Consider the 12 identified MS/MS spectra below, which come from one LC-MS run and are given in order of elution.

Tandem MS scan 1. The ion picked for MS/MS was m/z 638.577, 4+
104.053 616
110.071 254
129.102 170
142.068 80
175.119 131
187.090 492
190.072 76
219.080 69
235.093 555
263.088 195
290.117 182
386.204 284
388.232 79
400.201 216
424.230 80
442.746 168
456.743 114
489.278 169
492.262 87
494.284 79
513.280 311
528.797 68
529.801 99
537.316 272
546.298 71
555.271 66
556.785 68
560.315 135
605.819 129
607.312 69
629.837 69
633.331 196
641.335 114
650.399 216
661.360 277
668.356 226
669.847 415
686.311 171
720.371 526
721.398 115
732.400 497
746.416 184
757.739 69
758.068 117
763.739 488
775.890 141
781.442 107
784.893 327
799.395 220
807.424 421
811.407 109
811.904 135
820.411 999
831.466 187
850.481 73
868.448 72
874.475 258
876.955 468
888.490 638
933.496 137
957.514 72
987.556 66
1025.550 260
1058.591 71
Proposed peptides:
1. MMGKTHLIAETGAGQHGVATATAAAR (99%)
Peak identities:
104.053 616 M immonium
110.071 254 H immonium
129.102 170 none
142.068 80 none
175.119 131 y1
187.090 492 none
190.072 76 none
219.080 69 none
235.093 555 a2
263.088 195 b2
290.117 182 none
386.204 284 none
388.232 79 y4
400.201 216 b7++
424.230 80 int. GKTH
442.746 168 none
456.743 114 b8++
489.278 169 y5
492.262 87 b9++
494.284 79 none
513.280 311 y11++
528.797 68 none
529.801 99 none
537.316 272 none
546.298 71 none
555.271 66 b16+++
556.785 68 b10++
560.315 135 y6
605.819 129 y13++
607.312 69 b11++
629.837 69 none
633.331 196 none
641.335 114 y14++
650.399 216 none
661.360 277 y7
668.356 226 y21+++
669.847 415 y15++
686.311 171 b6
720.371 526 y16++
721.398 115 none
732.400 497 y8
746.416 184 none
757.739 69 none
758.068 117 none
763.739 488 y24+++
775.890 141 y17-H2O++
781.442 107 none
784.893 327 y17++
799.395 220 b7
807.424 421 y25+++
811.407 109 y18-H2O++
811.904 135 y18-NH3++
820.411 999 y18++
831.466 187 y9
850.481 73 none
868.448 72 y19-NH3++
874.475 258 none
876.955 468 y19++
888.490 638 y10
933.496 137 y20++
957.514 72 none
987.556 66 none
1025.550 260 y11
1058.591 71 none
Probable co-eluting peptide: SMAIQLSGGEKR (2+, m/z 638.84): 219.080 b2, 290.117 b3, 546.298 y5, 633.331 y6, 746.416 y7, 874.475 y8, 987.556 y9, 1058.591 y10

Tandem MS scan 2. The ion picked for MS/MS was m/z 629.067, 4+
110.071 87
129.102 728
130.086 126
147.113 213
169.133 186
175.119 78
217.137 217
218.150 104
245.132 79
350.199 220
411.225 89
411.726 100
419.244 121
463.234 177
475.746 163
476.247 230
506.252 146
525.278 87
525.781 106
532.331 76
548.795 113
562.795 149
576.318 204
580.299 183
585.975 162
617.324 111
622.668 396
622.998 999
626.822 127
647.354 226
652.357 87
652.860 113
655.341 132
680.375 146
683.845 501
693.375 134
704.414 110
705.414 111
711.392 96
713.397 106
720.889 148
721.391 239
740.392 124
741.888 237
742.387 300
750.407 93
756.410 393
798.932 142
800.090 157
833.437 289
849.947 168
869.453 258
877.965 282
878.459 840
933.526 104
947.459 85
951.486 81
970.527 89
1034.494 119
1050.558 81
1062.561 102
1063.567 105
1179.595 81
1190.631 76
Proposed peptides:
1. VRTTTNHSGGIQGGISNGEDILMR (90%)
Peak identities:
110.071 87 H immonium
129.102 728 none
130.086 126 none
147.113 213 none
169.133 186 none
175.119 78 y1
217.137 217 none
218.150 104 none
245.132 79 none
350.199 220 none
411.225 89 none
411.726 100 none
419.244 121 y3
463.234 177 none
475.746 163 none
476.247 230 none
506.252 146 b10++
525.278 87 none
525.781 106 none
532.331 76 y4
548.795 113 none
562.795 149 b11++
576.318 204 none
580.299 183 none
585.975 162 none
617.324 111 none
622.668 396 none
622.998 999 none
626.822 127 b12++
647.354 226 y5
652.357 87 none
652.860 113 none
655.341 132 none
680.375 146 none
683.845 501 b14++
693.375 134 none
704.414 110 none
705.414 111 none
711.392 96 none
713.397 106 none
720.889 148 none
721.391 239 none
740.392 124 b15++
741.888 237 none
742.387 300 none
750.407 93 none
756.410 393 none
798.932 142 none
800.090 157 none
833.437 289 none
849.947 168 none
869.453 258 none
877.965 282 none
878.459 840 none
933.526 104 none
947.459 85 y8
951.486 81 none
970.527 89 none
1034.494 119 y9
1050.558 81 none
1062.561 102 none
1063.567 105 none
1179.595 81 none
1190.631 76 none
Probable co-eluting peptide: KGWAHLQEVEKLGGMAK (3+, m/z 628.01): 147.113 y1, 218.150 y2, 463.234 y5, 576.318 y6, 580.299 b5, 704.414 y7

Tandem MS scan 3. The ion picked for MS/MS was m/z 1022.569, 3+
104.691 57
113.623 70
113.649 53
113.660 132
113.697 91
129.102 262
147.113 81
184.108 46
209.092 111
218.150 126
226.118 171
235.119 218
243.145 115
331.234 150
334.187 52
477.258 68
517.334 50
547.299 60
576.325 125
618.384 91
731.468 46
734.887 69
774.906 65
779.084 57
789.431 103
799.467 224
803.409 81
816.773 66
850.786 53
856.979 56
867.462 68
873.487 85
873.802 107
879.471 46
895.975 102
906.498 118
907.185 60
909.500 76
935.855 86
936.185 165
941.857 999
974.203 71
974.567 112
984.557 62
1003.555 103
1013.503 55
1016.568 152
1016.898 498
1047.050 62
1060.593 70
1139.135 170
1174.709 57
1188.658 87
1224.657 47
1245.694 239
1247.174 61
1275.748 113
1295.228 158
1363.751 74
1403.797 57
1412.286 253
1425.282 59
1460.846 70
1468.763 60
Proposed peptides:
1. NKPHVNVGTIGHVDHGKTSLTAAITSVLAK (99%)
Peak identities:
104.691 57 none
113.623 70 none
113.649 53 none
113.660 132 none
113.697 91 none
129.102 262 y1-H2O
147.113 81 y1
184.108 46 none
209.092 111 none
218.150 126 y2
226.118 171 b2-NH3
235.119 218 int. PH
243.145 115 b2
331.234 150 y3
334.187 52 int. PHV
477.258 68 b4
517.334 50 y5
547.299 60 int. PHVNV
576.325 125 b5
618.384 91 y6
731.468 46 y7
734.887 69 b14++
774.906 65 none
779.084 57 none
789.431 103 b7
799.467 224 y16++
803.409 81 b15++
816.773 66 none
850.786 53 none
856.979 56 y17++
867.462 68 none
873.487 85 none
873.802 107 none
879.471 46 none
895.975 102 b17++
906.498 118 none
907.185 60 none
909.500 76 y27+++
935.855 86 none
936.185 165 none
941.857 999 y28+++
974.203 71 none
974.567 112 none
984.557 62 y29+++
1003.555 103 y20++
1013.503 55 none
1016.568 152 p-H2O+++
1016.898 498 p-NH3+++
1047.050 62 none
1060.593 70 b10
1139.135 170 y23++
1174.709 57 y12
1188.658 87 y24++
1224.657 47 b24++
1245.694 239 y25++
1247.174 61 none
1275.748 113 y13
1295.228 158 y26++
1363.751 74 y27++
1403.797 57 none
1412.286 253 y28++
1425.282 59 none
1460.846 70 none
1468.763 60 b14

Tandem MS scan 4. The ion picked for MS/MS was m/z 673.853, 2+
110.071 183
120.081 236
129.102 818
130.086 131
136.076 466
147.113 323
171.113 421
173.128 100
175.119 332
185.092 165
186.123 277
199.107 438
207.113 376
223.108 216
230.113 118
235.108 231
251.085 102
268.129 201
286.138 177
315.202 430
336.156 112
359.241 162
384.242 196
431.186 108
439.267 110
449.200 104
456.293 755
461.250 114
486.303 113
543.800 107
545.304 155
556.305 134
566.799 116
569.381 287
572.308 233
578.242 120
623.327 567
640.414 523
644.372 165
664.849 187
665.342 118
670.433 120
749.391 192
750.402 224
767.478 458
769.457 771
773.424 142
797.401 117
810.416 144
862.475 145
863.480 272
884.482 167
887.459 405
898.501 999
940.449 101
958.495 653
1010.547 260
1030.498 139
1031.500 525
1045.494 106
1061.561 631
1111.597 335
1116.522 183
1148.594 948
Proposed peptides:
1. TPSYEEALPALR (99%)
Peak identities:
110.071 183 none
120.081 236 none
129.102 818 none
130.086 131 none
136.076 466 Y immonium
147.113 323 none
171.113 421 a2
173.128 100 none
175.119 332 y1
185.092 165 int. PS
186.123 277 none
199.107 438 b2
207.113 376 none
223.108 216 none
230.113 118 none
235.108 231 none
251.085 102 none
268.129 201 b3-H2O
286.138 177 b3
315.202 430 none
336.156 112 none
359.241 162 y3
384.242 196 none
431.186 108 none
439.267 110 y4-NH3
449.200 104 b4
456.293 755 y4
461.250 114 none
486.303 113 none
543.800 107 none
545.304 155 none
556.305 134 none
566.799 116 none
569.381 287 y5
572.308 233 none
578.242 120 b5
623.327 567 y11++
640.414 523 y6
644.372 165 none
664.849 187 p-H2O++
665.342 118 p-NH3++
670.433 120 none
749.391 192 none
750.402 224 none
767.478 458 none
769.457 771 y7
773.424 142 none
797.401 117 none
810.416 144 none
862.475 145 none
863.480 272 none
884.482 167 none
887.459 405 none
898.501 999 y8
940.449 101 none
958.495 653 none
1010.547 260 none
1030.498 139 none
1031.500 525 none
1045.494 106 none
1061.561 631 y9
1111.597 335 none
1116.522 183 none
1148.594 948 y10

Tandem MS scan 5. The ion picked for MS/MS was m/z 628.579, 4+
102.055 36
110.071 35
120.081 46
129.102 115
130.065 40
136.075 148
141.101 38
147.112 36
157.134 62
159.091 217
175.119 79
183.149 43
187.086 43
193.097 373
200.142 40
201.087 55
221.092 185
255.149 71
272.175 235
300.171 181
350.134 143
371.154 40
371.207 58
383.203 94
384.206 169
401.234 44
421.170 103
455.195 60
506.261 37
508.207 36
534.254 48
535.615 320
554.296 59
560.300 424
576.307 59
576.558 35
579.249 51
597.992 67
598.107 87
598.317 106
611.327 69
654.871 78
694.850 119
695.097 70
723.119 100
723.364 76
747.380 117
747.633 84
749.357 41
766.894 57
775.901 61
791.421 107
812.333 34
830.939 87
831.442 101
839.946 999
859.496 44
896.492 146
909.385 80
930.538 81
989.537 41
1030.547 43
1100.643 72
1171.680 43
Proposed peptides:
1. GYEALWLPGTDHAGIATQVRVEK (99%)
Peak identities:
102.055 36 E immonium
110.071 35 H immonium
120.081 46 none
129.102 115 y1-H2O
130.065 40 none
136.075 148 Y immonium
141.101 38 none
147.112 36 y1
157.134 62 none
159.091 217 W immonium
175.119 79 none
183.149 43 none
187.086 43 none
193.097 373 a2
200.142 40 none
201.087 55 int. EA
221.092 185 b2
255.149 71 none
272.175 235 int. LW-CO
300.171 181 int. LW
350.134 143 b3
371.154 40 int. PGTD
371.207 58 int. ALW
383.203 94 none
384.206 169 none
401.234 44 none
421.170 103 b4
455.195 60 none
506.261 37 a5
508.207 36 none
534.254 48 b5
535.615 320 none
554.296 59 none
560.300 424 y16+++
576.307 59 none
576.558 35 none
579.249 51 int. PGTDHA
597.992 67 y17+++
598.107 87 none
598.317 106 none
611.327 69 none
654.871 78 y12++
694.850 119 none
695.097 70 none
723.119 100 none
723.364 76 none
747.380 117 none
747.633 84 none
749.357 41 none
766.894 57 none
775.901 61 none
791.421 107 y15++
812.333 34 none
830.939 87 y16-H2O++
831.442 101 y16-NH3++
839.946 999 y16++
859.496 44 y7
896.492 146 y17++
909.385 80 none
930.538 81 y8
989.537 41 y18++
1030.547 43 none
1100.643 72 y10
1171.680 43 y11

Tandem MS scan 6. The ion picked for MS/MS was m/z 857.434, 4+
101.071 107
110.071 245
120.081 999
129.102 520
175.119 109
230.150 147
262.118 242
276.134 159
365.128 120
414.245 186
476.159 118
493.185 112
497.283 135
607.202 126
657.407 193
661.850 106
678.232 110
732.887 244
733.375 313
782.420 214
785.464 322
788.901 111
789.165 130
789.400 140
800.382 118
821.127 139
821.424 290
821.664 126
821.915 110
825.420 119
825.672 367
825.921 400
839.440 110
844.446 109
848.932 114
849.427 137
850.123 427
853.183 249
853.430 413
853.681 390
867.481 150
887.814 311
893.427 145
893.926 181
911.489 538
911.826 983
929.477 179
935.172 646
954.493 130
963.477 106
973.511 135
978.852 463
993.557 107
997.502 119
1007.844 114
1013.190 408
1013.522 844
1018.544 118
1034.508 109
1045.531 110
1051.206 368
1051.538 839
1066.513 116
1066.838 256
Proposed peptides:
1. GAFNCMAALSQEARDKGIVAASAGNHAQGVALAAR (90%)
Peak identities:
101.071 107 a2
110.071 245 H immonium
120.081 999 F immonium
129.102 520 none
175.119 109 y1
230.150 147 none
262.118 242 int. FN
276.134 159 b3
365.128 120 int. FNC
414.245 186 none
476.159 118 b5-NH3
493.185 112 b5
497.283 135 y10++
607.202 126 b6-NH3
657.407 193 y7
661.850 106 y14++
678.232 110 b7-NH3
732.887 244 y16++
733.375 313 none
782.420 214 y17++
785.464 322 y8
788.901 111 none
789.165 130 none
789.400 140 none
800.382 118 none
821.127 139 none
821.424 290 none
821.664 126 none
821.915 110 none
825.420 119 y33++++
825.672 367 y33++++ iso1
825.921 400 y33++++ iso2
839.440 110 none
844.446 109 none
848.932 114 none
849.427 137 none
850.123 427 y26+++
853.183 249 p-NH3++++
853.430 413 p-NH3++++ iso1
853.681 390 p-NH3++++ iso2
867.481 150 y19++
887.814 311 y27+++
893.427 145 none
893.926 181 none
911.489 538 y28+++
911.826 983 y28+++ iso1
929.477 179 none
935.172 646 y29+++
954.493 130 none
963.477 106 none
973.511 135 none
978.852 463 y30+++
993.557 107 y10
997.502 119 none
1007.844 114 none
1013.190 408 y31+++
1013.522 844 y31+++ iso1
1018.544 118 none
1034.508 109 none
1045.531 110 none
1051.206 368 y32+++
1051.538 839 y32+++ iso1
1066.513 116 none
1066.838 256 none

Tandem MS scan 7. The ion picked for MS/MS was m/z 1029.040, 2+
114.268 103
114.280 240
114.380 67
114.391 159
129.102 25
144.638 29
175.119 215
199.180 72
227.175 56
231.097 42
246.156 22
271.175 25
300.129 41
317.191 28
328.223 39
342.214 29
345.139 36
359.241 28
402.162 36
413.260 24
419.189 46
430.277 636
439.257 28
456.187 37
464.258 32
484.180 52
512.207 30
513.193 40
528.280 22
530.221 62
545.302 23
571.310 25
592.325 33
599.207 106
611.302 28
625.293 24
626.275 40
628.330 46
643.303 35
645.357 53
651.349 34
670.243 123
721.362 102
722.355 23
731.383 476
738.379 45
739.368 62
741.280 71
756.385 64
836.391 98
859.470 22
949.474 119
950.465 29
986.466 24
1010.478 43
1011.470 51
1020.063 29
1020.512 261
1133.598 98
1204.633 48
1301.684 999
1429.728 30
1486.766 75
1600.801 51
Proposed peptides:
1. IITENGQPALALDEQFAAR (99%)
Peak identities:
114.268 103 none
114.280 240 none
114.380 67 none
114.391 159 none
129.102 25 none
144.638 29 none
175.119 215 y1
199.180 72 a2
227.175 56 b2
231.097 42 int. TE
246.156 22 y2
271.175 25 none
300.129 41 int. NGQ
317.191 28 y3
328.223 39 b3
342.214 29 none
345.139 36 int. TEN
359.241 28 none
402.162 36 int. TENG
413.260 24 none
419.189 46 none
430.277 636 none
439.257 28 b4-H2O
456.187 37 none
464.258 32 y4
484.180 52 none
512.207 30 none
513.193 40 none
528.280 22 none
530.221 62 none
545.302 23 none
571.310 25 b5
592.325 33 y5
599.207 106 none
611.302 28 b6-NH3
625.293 24 none
626.275 40 none
628.330 46 b6
643.303 35 none
645.357 53 none
651.349 34 y12++
670.243 123 none
721.362 102 y6
722.355 23 none
731.383 476 none
738.379 45 b7-H2O
739.368 62 b7-NH3
741.280 71 none
756.385 64 b7
836.391 98 y7
859.470 22 none
949.474 119 y8
950.465 29 none
986.466 24 none
1010.478 43 none
1011.470 51 none
1020.063 29 none
1020.512 261 y9
1133.598 98 y10
1204.633 48 y11
1301.684 999 y12
1429.728 30 y13
1486.766 75 y14
1600.801 51 y15

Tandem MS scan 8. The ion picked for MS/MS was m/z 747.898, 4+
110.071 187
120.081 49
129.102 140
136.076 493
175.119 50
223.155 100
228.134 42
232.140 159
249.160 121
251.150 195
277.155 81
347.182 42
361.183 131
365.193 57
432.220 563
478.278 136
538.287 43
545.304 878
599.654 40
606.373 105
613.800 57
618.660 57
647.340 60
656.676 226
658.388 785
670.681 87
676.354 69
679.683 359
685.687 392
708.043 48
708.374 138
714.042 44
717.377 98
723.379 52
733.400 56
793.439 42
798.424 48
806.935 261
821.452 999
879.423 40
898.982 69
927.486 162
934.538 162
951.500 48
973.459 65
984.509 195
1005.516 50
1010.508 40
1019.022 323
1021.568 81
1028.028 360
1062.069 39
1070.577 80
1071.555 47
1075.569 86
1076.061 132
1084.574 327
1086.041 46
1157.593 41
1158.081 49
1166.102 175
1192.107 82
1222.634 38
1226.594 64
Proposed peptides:
1. HLNIKPQVDRYTFPSGNSLYLLAEGR (99%)
Peak identities:
110.071 187 H immonium
120.081 49 F immonium
129.102 140 none
136.076 493 Y immonium
175.119 50 y1
223.155 100 a2
228.134 42 int. LN
232.140 159 y2
249.160 121 int. LY-CO
251.150 195 b2
277.155 81 int. LY
347.182 42 b3-H2O
361.183 131 y3
365.193 57 b3
432.220 563 y4
478.278 136 b4
538.287 43 b13+++
545.304 878 y5
599.654 40 b15+++
606.373 105 b5
613.800 57 none
618.660 57 b16+++
647.340 60 none
656.676 226 b17+++
658.388 785 y6
670.681 87 none
676.354 69 none
679.683 359 none
685.687 392 b18+++
708.043 48 none
708.374 138 none
714.042 44 none
717.377 98 none
723.379 52 b19+++
733.400 56 b12++
793.439 42 none
798.424 48 b13-NH3++
806.935 261 b13++
821.452 999 y7
879.423 40 none
898.982 69 b15++
927.486 162 b16++
934.538 162 y8
951.500 48 none
973.459 65 none
984.509 195 b17++
1005.516 50 none
1010.508 40 none
1019.022 323 b18-H2O++
1021.568 81 y9
1028.028 360 b18++
1062.069 39 none
1070.577 80 none
1071.555 47 none
1075.569 86 b19-H2O++
1076.061 132 b19-NH3++
1084.574 327 b19++
1086.041 46 none
1157.593 41 b20-NH3++
1158.081 49 none
1166.102 175 b20++
1192.107 82 y21++
1222.634 38 b21++
1226.594 64 none

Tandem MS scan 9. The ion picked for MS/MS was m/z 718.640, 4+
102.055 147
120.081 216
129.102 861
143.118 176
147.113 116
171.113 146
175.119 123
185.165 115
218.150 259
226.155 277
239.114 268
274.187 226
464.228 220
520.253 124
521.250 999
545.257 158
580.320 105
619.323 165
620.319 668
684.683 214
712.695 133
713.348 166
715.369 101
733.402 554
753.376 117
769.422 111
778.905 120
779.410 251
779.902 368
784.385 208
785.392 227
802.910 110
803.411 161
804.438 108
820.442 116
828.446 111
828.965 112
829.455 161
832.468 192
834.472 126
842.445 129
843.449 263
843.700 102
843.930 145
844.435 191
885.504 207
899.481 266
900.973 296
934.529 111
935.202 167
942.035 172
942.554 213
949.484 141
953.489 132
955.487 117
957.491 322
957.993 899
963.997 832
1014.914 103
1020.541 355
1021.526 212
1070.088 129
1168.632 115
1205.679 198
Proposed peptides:
1. KPVLDCIAASGLKTGDIDELVLVGGMTR (90%)
Peak identities:
102.055 147 E immonium
120.081 216 none
129.102 861 none
143.118 176 int. GL-CO
147.113 116 none
171.113 146 int. GL
175.119 123 y1
185.165 115 none
218.150 259 none
226.155 277 b2
239.114 268 none
274.187 226 none
464.228 220 y4
520.253 124 none
521.250 999 y5
545.257 158 none
580.320 105 none
619.323 165 none
620.319 668 y6
684.683 214 none
712.695 133 none
713.348 166 none
715.369 101 none
733.402 554 y7
753.376 117 none
769.422 111 b7
778.905 120 none
779.410 251 none
779.902 368 none
784.385 208 none
785.392 227 none
802.910 110 none
803.411 161 none
804.438 108 none
820.442 116 none
828.446 111 none
828.965 112 none
829.455 161 none
832.468 192 y8
834.472 126 none
842.445 129 none
843.449 263 y16-H2O++
843.700 102 none
843.930 145 none
844.435 191 none
885.504 207 none
899.481 266 b18++
900.973 296 none
934.529 111 none
935.202 167 none
942.035 172 none
942.554 213 none
949.484 141 none
953.489 132 none
955.487 117 b19-NH3++
957.491 322 none
957.993 899 none
963.997 832 b19++
1014.914 103 none
1020.541 355 b20++
1021.526 212 none
1070.088 129 none
1168.632 115 b12
1205.679 198 none

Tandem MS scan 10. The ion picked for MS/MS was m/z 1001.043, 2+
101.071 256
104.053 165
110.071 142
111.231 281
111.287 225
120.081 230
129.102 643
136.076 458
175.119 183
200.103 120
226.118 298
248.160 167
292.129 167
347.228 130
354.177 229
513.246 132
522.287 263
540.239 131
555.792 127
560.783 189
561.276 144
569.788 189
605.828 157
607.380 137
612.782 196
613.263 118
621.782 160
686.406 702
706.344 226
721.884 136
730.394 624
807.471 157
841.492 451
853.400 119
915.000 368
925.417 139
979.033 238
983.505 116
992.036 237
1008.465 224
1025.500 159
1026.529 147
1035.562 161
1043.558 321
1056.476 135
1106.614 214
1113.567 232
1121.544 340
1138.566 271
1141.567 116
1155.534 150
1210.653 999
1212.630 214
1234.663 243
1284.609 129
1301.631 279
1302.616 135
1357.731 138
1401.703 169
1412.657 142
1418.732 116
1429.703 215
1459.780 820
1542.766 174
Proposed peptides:
1. TAPSLIFIDEIDAVGRQR (90%)
Peak identities:
101.071 256 Q immonium
104.053 165 none
110.071 142 none
111.231 281 none
111.287 225 none
120.081 230 F immonium
129.102 643 none
136.076 458 none
175.119 183 y1
200.103 120 none
226.118 298 none
248.160 167 none
292.129 167 none
347.228 130 none
354.177 229 none
513.246 132 none
522.287 263 y9++
540.239 131 none
555.792 127 none
560.783 189 none
561.276 144 none
569.788 189 none
605.828 157 none
607.380 137 none
612.782 196 none
613.263 118 none
621.782 160 none
686.406 702 y6
706.344 226 none
721.884 136 none
730.394 624 none
807.471 157 none
841.492 451 none
853.400 119 none
915.000 368 y16++
925.417 139 none
979.033 238 none
983.505 116 none
992.036 237 p-H2O++
1008.465 224 none
1025.500 159 none
1026.529 147 y9-NH3
1035.562 161 none
1043.558 321 y9
1056.476 135 none
1106.614 214 none
1113.567 232 none
1121.544 340 none
1138.566 271 none
1141.567 116 y10-NH3
1155.534 150 none
1210.653 999 none
1212.630 214 none
1234.663 243 none
1284.609 129 none
1301.631 279 none
1302.616 135 none
1357.731 138 none
1401.703 169 y12-NH3
1412.657 142 none
1418.732 116 y12
1429.703 215 none
1459.780 820 none
1542.766 174 none

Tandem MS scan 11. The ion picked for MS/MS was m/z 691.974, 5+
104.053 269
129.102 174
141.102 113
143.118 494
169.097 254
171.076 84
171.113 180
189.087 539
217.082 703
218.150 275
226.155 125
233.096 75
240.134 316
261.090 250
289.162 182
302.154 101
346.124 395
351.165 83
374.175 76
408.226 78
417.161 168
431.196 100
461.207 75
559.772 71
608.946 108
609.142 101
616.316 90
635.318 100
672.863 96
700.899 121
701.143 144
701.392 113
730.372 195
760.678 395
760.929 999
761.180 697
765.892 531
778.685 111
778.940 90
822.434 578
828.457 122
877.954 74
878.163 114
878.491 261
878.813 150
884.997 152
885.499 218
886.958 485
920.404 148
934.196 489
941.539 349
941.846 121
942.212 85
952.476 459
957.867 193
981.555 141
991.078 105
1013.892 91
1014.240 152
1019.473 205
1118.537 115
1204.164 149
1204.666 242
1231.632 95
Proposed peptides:
1. SEEAPAAPAPKPDDVVLLEQIRDILQKQADAK (90%)
Peak identities:
104.053 269 none
129.102 174 y1-H2O
141.102 113 none
143.118 494 none
169.097 254 none
171.076 84 none
171.113 180 none
189.087 539 a2
217.082 703 b2
218.150 275 y2
226.155 125 none
233.096 75 none
240.134 316 int. APA
261.090 250 none
289.162 182 none
302.154 101 none
346.124 395 b3
351.165 83 none
374.175 76 none
408.226 78 int. PAAPA
417.161 168 b4
431.196 100 none
461.207 75 none
559.772 71 none
608.946 108 none
609.142 101 none
616.316 90 none
635.318 100 none
672.863 96 none
700.899 121 none
701.143 144 none
701.392 113 none
730.372 195 none
760.678 395 none
760.929 999 none
761.180 697 none
765.892 531 none
778.685 111 none
778.940 90 none
822.434 578 none
828.457 122 y14++
877.954 74 none
878.163 114 y23+++
878.491 261 y23+++ iso1
878.813 150 none
884.997 152 y15++
885.499 218 y15++ iso1
886.958 485 none
920.404 148 none
934.196 489 y25+++
941.539 349 y16++
941.846 121 none
942.212 85 none
952.476 459 none
957.867 193 y26+++
981.555 141 y27+++
991.078 105 y17++
1013.892 91 y28+++
1014.240 152 none
1019.473 205 none
1118.537 115 none
1204.164 149 y21++
1204.666 242 y21++ iso1
1231.632 95 none
Probable co-eluting peptide: GIMELADILVVTKDDGDNR (3+, m/z 692.02): 171.113 b2, 289.162 y2, 302.154 b3, 431.196 b4, 461.207 y4, 920.404 y8, 1019.473 y9, 1118.537 y10, 1231.632 y11

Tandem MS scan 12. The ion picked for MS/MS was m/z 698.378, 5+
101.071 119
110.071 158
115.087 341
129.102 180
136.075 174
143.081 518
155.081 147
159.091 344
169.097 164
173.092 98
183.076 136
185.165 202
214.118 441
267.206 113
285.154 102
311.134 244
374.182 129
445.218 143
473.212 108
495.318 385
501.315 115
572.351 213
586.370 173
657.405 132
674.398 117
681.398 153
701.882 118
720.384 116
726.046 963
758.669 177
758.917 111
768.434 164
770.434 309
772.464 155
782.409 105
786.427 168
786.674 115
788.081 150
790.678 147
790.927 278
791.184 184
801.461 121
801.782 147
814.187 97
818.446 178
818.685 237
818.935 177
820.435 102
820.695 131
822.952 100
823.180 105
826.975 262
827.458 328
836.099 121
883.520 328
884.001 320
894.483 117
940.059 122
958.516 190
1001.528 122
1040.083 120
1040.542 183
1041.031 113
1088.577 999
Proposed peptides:
1. EAQELNHTYVGTEHLLLGLIRDGDGVAGQILR (90%)
Peak identities:
101.071 119 Q immonium
110.071 158 H immonium
115.087 341 none
129.102 180 none
136.075 174 Y immonium
143.081 518 none
155.081 147 none
159.091 344 none
169.097 164 none
173.092 98 a2
183.076 136 b2-H2O
185.165 202 none
214.118 441 none
267.206 113 none
285.154 102 none
311.134 244 b3-H2O
374.182 129 none
445.218 143 none
473.212 108 none
495.318 385 none
501.315 115 none
572.351 213 none
586.370 173 y5
657.405 132 y6
674.398 117 none
681.398 153 none
701.882 118 none
720.384 116 none
726.046 963 none
758.669 177 none
758.917 111 none
768.434 164 y22+++
770.434 309 y15++
772.464 155 none
782.409 105 none
786.427 168 none
786.674 115 none
788.081 150 none
790.678 147 none
790.927 278 none
791.184 184 none
801.461 121 y23+++
801.782 147 none
814.187 97 none
818.446 178 none
818.685 237 none
818.935 177 none
820.435 102 none
820.695 131 none
822.952 100 none
823.180 105 none
826.975 262 y16++
827.458 328 none
836.099 121 none
883.520 328 y17++
884.001 320 none
894.483 117 none
940.059 122 y18++
958.516 190 none
1001.528 122 none
1040.083 120 none
1040.542 183 none
1041.031 113 none
1088.577 999 none
Probable co-eluting peptide: AAAASGWPYEDLCEKIAELSLATPRK (4+, m/z 698.36): 143.081 b2, 214.118 b3, 285.154 b4, 501.315 y4, 572.351 y5, 772.464 y7

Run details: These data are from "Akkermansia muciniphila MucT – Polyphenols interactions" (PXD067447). The sample was prepared from Akkermansia muciniphila ATCC BAA-835. Conditions of this sample: strain: MucT (ATCC BAA-835); material: cells; medium: basal medium; treatment: vehicle control; time: 21 h. Digestion was done with trypsin. The spectra come from Orbitrap Exploris 480, and fragmentation was by HCD.